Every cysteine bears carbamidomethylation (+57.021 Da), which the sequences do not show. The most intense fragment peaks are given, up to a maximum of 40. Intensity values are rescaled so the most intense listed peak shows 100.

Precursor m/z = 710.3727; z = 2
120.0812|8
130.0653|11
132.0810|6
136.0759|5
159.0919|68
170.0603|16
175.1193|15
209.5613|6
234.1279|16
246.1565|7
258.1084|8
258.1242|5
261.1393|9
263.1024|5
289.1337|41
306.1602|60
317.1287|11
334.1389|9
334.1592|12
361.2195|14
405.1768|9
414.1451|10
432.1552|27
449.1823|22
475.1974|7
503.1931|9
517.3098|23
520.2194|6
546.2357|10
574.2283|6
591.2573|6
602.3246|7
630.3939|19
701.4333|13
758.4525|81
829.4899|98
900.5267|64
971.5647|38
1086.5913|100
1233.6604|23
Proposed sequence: WFDAAAGALGVSVR, 99%
Modified residues: none; Chemical formula: C65H98N18O18; Calculated monoisotopic mass: 1418.7306 Da; Precursor error: +0.1 ppm; Matched intensity: 77%; Protein match: Carbamoyltransferase HypF homolog (hypF1, P45805); Protein positions: 220-233; Protein's organism: Cupriavidus necator; Precursor neutral mass: 1418.731 Da; Order not fixed by the main ion series: G10-V11, S12-V13
Ion assignments: imm(F) (120.08) | imm(W) (159.09) | y1 (175.12) | int. DAA (258.11) | int. FD (263.10) | a2 (306.16) | int. FDA (334.14) | b2 (334.16) | y3 (361.22) | int. FDAA (405.18) | b3 (449.18) | y5 (517.31) | b4 (520.22) | b5 (591.26) | y6 (630.39) | y7 (701.43) | y8 (758.45) | y9 (829.49) | y10 (900.53) | y11 (971.56) | y12 (1086.59) | y13 (1233.66)

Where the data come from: Sample species: Cupriavidus necator H16. The proteins were cleaved with trypsin. MS2 spectra: HCD, acquired on Q Exactive HF.